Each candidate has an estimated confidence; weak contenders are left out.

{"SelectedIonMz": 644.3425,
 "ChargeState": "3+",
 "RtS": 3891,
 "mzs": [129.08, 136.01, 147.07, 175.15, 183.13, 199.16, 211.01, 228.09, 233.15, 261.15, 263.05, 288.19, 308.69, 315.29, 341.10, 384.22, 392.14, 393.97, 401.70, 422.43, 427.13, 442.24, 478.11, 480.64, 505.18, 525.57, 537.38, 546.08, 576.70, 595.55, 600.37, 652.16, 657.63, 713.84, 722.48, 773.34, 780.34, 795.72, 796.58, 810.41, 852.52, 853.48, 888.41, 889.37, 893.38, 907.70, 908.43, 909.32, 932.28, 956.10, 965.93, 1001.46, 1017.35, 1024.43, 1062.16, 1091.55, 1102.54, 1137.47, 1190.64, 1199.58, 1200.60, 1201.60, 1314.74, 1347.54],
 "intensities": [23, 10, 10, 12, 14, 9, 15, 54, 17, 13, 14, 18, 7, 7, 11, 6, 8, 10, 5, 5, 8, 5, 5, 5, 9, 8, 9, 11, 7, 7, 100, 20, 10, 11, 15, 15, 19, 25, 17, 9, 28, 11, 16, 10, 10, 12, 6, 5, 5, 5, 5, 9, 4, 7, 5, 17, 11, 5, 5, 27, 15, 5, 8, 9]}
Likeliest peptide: VQLFEDPTIDKEVEIR (prob. 99%)
Formula: C86H139N21O29
Monoisotopic mass: 1930.0048 Da
Mass error: +0.5 ppm
Cleavages seen: 11 of 15
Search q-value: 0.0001
Order not shown by the fragments: V1-Q2, K11-E14
Marked peaks:
y10++ 600.37
b2 228.09
y14++ 852.52
y10 1199.58
y13++ 795.72
y2 288.19
y7 888.41
y10 13C 1200.60
y6 773.34
b2-NH3 211.01
y12++ 722.48
y1 175.15
b3 341.10
y12-NH3++ or y12-H2O++ 713.84
y9 1102.54
y11++ 657.63
y7 13C 889.37
y8 1001.46
y11 1314.74

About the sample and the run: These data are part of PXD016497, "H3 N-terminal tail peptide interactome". The sample was prepared from Xenopus laevis. The sample: material: egg extract; extract: biotinylated H3.3 N-terminal tail peptide pull-down, streptavidin beads. Digestion was done with trypsin. Tandem mass spectra were obtained on Orbitrap Fusion by means of HCD fragmentation. Expect fragment mass errors of up to 0.5 m/z.